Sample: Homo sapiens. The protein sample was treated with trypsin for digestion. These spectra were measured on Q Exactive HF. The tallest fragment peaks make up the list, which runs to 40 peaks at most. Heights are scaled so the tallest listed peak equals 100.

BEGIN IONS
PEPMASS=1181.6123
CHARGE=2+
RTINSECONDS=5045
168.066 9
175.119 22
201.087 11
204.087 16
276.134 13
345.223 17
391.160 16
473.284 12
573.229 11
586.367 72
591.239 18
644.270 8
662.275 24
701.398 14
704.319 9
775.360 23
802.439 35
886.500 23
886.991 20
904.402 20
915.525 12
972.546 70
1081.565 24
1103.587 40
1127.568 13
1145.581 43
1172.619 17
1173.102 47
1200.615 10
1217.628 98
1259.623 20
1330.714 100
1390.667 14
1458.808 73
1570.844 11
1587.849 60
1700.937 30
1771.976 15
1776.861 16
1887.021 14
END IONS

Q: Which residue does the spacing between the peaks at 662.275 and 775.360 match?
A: The gap is 113.085, which matches leucine or isoleucine (L/I), residue mass 113.084.

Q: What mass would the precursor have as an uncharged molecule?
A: With 1.00728 as the proton mass, (m/z − 1.00728) × 2 = 2361.210 Da.

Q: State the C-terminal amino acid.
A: R (arginine).

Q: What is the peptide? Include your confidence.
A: AEFQDALEKLNMGITDLQGLR, 99%

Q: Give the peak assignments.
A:
mz,ion
175.119,y1
201.087,b2
276.134,internal-FQ
345.223,y3
391.160,internal-FQD
473.284,y4
573.229,b5-H2O
586.367,y5
591.239,b5
644.270,b6-H2O
662.275,b6
701.398,y6
775.360,b7
802.439,y7
904.402,b8
915.525,y8
972.546,y9
1081.565,y19 2+
1103.587,y10
1127.568,b10-H2O
1145.581,b10
1173.102,precursor-NH3 2+
1217.628,y11
1259.623,b11
1330.714,y12
1390.667,b12
1458.808,y13
1587.849,y14
1700.937,y15
1771.976,y16
1776.861,b16

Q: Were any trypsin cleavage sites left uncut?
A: Yes; the enzyme missed 1, after K9.

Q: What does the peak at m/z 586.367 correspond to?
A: The signal at m/z 586.367 corresponds to y5, namely the last 5 residues (LQGLR), charge 1+.